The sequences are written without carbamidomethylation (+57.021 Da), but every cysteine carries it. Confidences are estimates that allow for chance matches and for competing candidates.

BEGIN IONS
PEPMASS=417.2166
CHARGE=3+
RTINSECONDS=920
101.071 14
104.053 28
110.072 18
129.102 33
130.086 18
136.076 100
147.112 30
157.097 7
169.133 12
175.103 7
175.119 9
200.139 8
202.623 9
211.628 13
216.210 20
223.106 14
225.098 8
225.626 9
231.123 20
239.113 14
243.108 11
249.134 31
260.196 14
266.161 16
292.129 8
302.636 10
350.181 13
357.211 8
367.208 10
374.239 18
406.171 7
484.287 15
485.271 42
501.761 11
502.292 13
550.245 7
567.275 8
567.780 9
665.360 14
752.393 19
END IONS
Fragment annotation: Imm-Y 136.076; y4-NH3 485.271; y1-H2O 129.102; b2-NH3 249.134; y1 147.112; Imm-M 104.053; y6 752.393; Imm-H 110.072; y3 374.239; y1-NH3 130.086; b2 266.161; y4-H2O 484.287; internal HT 239.113; y5 665.360; y2 260.196; Imm-Q 101.071; y4 502.292; b3-NH3 350.181; internal QN 243.108; b3 367.208; internal YQ 292.129; y3-NH3 357.211; internal YQN 406.171; b3-H2O^2+ 175.103
Ranked matches:
1. KHTMSYQNLK	almost certain
Calculated mass: 1248.6285 Da; Share of listed intensity explained: 74%; Cleavages seen: 8 of 9; Measured neutral mass: 1248.628 Da; Residues the ladder does not order: K1-H2

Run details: The specimen is from Echinococcus multilocularis. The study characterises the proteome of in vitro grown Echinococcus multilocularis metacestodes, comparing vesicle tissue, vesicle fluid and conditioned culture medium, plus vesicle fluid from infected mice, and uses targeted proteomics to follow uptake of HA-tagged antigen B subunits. The sample was digested using trypsin. Precursors were fragmented using HCD.